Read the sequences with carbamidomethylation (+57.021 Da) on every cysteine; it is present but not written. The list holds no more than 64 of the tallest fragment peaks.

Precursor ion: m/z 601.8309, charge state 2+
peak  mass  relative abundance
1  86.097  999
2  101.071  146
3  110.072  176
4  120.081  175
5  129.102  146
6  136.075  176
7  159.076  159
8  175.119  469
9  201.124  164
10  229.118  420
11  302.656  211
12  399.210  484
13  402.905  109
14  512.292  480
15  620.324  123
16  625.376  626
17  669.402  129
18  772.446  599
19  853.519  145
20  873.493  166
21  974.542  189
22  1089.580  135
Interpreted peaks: {"y1": 175.119, "y3": 399.210, "y4": 512.292, "y5": 625.376, "y6": 772.446, "y7": 873.493, "y8": 974.542, "b2": 229.118, "a2": 201.124, "imm L/I": 86.097, "imm H": 110.072, "imm F": 120.081}
Leading candidate: IDTTFLISHR (0.99)
Elemental formula: C54H87N15O16; Calculated monoisotopic mass: 1201.6455 Da; Precursor error: +1.4 ppm; Matched intensity: 77%; Cleavages seen: 7 of 9; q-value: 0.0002

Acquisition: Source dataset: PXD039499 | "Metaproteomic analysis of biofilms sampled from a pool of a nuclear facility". Sample details: organism: biofilm bacterial community (Sphingomonas, Caulobacter, Acidovorax); material: biofilm scraped from pool wall; setting: storage pool for radioactive materials in a nuclear facility. The digestion used trypsin. Mass spectrometer: Q Exactive HF.